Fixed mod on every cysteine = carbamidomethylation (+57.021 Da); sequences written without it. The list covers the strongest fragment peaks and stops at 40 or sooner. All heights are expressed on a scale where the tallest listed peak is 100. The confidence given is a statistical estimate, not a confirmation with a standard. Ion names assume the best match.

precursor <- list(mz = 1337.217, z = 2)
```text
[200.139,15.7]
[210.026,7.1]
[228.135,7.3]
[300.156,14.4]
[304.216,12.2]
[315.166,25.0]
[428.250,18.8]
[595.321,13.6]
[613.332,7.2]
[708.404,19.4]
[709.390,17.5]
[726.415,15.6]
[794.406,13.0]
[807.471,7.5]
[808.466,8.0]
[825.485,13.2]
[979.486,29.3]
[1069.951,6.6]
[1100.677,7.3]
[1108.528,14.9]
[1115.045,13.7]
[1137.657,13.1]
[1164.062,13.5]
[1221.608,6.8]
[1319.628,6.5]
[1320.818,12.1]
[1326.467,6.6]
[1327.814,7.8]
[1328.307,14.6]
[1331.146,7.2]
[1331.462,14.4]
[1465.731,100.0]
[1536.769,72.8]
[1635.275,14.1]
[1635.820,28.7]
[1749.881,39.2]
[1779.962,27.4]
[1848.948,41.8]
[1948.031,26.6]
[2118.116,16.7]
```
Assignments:
| m/z | ion |
|---|---|
| 794.406 | y6 |
| 979.486 | y9 +GGA |
| 1108.528 | y10 +E |
| 1221.608 | y11 +L |
| 1465.731 | y13 +PF |
| 1536.769 | y14 +A |
| 1635.820 | y15 +V |
| 1749.881 | y16 +N |
| 1848.948 | y17 +V |
| 1948.031 | y18 +V |
| 2118.116 | y20 +GI |
| 315.166 | b3 +TVN |
| 428.250 | b4 +I |
| 613.332 | b6 +QG |
| 726.415 | b7 +I |
| 825.485 | b8 +V |
| 1137.657 | b11 +VNV |
| 595.321 | b6-H2O |
| 708.404 | b7-H2O |
| 709.390 | b7-NH3 |
| 807.471 | b8-H2O |
| 808.466 | b8-NH3 |
| 200.139 | internal NI-CO |
| 228.135 | internal NI |
| 300.156 | internal LEG |
Likeliest peptide: TVNIQGIVVNVAPFLEGGAYQIQDK [99%]
Modifications: none
Calculated monoisotopic mass: 2672.4174 Da
Explained intensity: 77%
Backbone bonds with an ion: 14 of 24
Organism: Synechocystis sp.
Observed mass: 2672.419 Da

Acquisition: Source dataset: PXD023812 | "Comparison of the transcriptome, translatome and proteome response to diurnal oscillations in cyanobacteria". The sample derives from Synechocystis sp. PCC 6803 substr. GT-I. Sample details: strain: PCC 6803 substrain GT-I; material: cells; medium: BG-11; setting: turbidostat photobioreactor, artificial day-night light regime, 7% CO2. Proteins were cut into peptides with trypsin. Mass spectrometer Q Exactive HF, fragmentation HCD.